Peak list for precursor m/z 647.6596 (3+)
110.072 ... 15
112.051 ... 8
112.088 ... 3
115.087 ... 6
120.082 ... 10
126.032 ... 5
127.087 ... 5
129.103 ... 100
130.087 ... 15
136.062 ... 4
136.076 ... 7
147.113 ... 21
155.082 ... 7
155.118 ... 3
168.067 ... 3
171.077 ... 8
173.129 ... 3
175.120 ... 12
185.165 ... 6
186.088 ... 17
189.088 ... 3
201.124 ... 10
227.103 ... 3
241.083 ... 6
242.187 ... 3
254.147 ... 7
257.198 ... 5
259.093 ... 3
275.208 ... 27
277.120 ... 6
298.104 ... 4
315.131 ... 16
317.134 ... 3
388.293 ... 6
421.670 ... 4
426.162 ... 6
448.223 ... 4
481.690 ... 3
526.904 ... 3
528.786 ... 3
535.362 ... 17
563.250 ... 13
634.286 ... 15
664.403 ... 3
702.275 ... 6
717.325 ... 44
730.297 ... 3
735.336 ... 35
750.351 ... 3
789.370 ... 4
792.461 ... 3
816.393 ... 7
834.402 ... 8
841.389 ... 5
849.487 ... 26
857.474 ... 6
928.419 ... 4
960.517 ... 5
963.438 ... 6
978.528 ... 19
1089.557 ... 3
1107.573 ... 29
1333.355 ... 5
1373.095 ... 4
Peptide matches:
1. KSTMDATVEEGQEFIKK (0.99)
Mods: none
Molecular formula: C83H137N21O30S
Backbone bonds with an ion: 13 of 16
From protein: Uncharacterized protein (A0A913X9C8)
Position in protein: 180-196
Organism: Exaiptasia diaphana
Stretches of unproven order: K1-M4
What each peak is:
120.082  imm(F)
129.103  y1-H2O
130.087  y1-NH3
147.113  y1
171.077  int. ST-H2O
173.129  int. TV-CO
186.088  int. GQ
189.088  int. ST
201.124  int. TV
241.083  int. EE-H2O
242.187  int. IK
257.198  y2-H2O
259.093  int. EE
275.208  y2
277.120  int. EF
315.131  int. EGQ
388.293  y3
448.223  b4
535.362  y4
563.250  b5
634.286  b6
664.403  y5
717.325  b7-H2O
735.336  b7
792.461  y6
816.393  b8-H2O
834.402  b8
849.487  y7
960.517  y8-H2O
963.438  b9
978.528  y8
1089.557  y9-H2O
1107.573  y9

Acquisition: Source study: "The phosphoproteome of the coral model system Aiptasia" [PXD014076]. Species sampled: Exaiptasia diaphana. Sample conditions: material: whole anemones; extract: TiO2 phosphopeptide enrichment after high pH fractionation. The proteins were cleaved with trypsin. Processing: isotope clusters collapsed and converted to charge 1; other peaks left as measured.